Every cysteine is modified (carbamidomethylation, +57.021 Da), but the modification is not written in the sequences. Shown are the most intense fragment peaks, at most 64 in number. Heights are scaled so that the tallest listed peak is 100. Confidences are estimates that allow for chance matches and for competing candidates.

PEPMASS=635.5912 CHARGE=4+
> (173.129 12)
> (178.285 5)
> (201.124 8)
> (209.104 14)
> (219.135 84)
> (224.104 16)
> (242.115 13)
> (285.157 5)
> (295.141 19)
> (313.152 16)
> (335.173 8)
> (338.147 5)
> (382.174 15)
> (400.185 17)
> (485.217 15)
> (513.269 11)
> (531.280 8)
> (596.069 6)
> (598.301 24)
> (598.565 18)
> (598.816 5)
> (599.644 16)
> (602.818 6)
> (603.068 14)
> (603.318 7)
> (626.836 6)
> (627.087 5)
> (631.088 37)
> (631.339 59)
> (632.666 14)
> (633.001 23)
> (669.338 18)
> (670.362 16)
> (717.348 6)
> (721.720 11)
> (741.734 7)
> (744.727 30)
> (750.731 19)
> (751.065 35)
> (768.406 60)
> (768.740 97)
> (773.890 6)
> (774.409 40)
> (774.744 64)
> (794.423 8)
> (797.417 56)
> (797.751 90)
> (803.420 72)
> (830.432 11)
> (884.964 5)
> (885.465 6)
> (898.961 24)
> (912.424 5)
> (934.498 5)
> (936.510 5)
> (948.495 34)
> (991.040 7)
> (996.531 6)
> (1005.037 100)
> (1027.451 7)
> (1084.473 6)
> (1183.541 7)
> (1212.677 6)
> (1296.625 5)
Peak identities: 219.135 [y2+]; 531.280 [y6+]; 209.104 [b2+]; 338.147 [b3+]; 485.217 [b4+]; 598.301 [b5+]; 669.338 [b6+]; 335.173 [b6++]; 912.424 [b8+]; 1027.451 [b9+]; 1084.473 [b10+]; 1183.541 [b11+]; 1296.625 [b12+]; 717.348 [b13++]; 773.890 [b14++]; 830.432 [b15++]; 898.961 [b16++]; 599.644 [b16+++]; 948.495 [b17++]; 632.666 [b17+++]; 1005.037 [b18++]; 670.362 [b18+++]; 721.720 [b20+++]; 750.731 [b21+++]; 774.409 [b22+++]; 803.420 [b23+++]; 201.124 [y2-H2O+]; 513.269 [y6-H2O+]; 996.531 [b18-NH3++]; 631.088 [prec-H2O++++]; 631.339 [prec-NH3++++]; 224.104 [int. PGS-H2O]; 242.115 [int. PGS]; 313.152 [int. PGSA]; 400.185 [int. PGSAS]; 633.001 [b17+++ isotope]; 751.065 [b21+++ isotope]; 774.744 [b22+++ isotope]
Peptide call: HAEFLAQDDGVIHLLHVLPGSASL
Est. probability: 0.99
Formula: C115H179N31O34; Calculated mass: 2538.3231 Da; Precursor mass error: +5.0 ppm; Explained intensity: 63%; From protein: Universal stress protein G (uspG, Q8XBT3); Protein's organism: Escherichia coli; Observed mass: 2538.336 Da

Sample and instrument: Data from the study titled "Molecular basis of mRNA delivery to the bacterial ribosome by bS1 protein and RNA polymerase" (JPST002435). Sample: Escherichia coli. The sample: fraction: peptide SEC fraction 7. Cleavage enzyme: trypsin. MS/MS on Orbitrap Fusion Lumos, fragmentation by HCD.